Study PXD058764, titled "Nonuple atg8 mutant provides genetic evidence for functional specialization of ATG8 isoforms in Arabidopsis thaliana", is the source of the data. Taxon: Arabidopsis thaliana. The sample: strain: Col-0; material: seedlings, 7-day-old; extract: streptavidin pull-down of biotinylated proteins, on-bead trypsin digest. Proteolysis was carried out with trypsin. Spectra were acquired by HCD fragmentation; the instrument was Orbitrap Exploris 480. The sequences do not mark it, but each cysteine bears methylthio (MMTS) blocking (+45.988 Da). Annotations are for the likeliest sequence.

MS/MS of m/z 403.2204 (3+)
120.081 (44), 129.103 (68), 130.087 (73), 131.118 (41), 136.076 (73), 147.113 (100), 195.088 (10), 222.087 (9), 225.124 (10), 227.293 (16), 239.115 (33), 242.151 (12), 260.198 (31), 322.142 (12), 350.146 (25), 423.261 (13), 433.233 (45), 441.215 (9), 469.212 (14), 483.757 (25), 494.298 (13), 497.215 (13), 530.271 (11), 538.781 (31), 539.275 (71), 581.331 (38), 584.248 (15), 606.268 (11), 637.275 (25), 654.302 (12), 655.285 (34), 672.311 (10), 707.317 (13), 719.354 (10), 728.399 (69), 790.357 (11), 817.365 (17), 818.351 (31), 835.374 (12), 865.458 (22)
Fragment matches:
y1: 147.113
y2: 260.198
y3: 423.261
y4: 494.298
y5: 581.331
y6: 728.399
y7: 865.458
y7++: 433.233
y8++: 483.757
b2: 242.151
y1-H2O: 129.103
y1-NH3: 130.087
y9-H2O++: 538.781
y9-NH3++: 539.275
b2-NH3: 225.124
internal TH: 239.115
internal SAY: 322.142
internal FSAY: 469.212
Imm-F: 120.081
Imm-Y: 136.076
Top hit: LQTHFSAYIK (confident)
Mods: none; Chemical formula: C57H86N14O15; Mass error: -0.3 ppm; Share of listed intensity explained: 70%; Bonds covered: 8 of 9; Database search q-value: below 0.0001; Stretches of unproven order: L1-Q2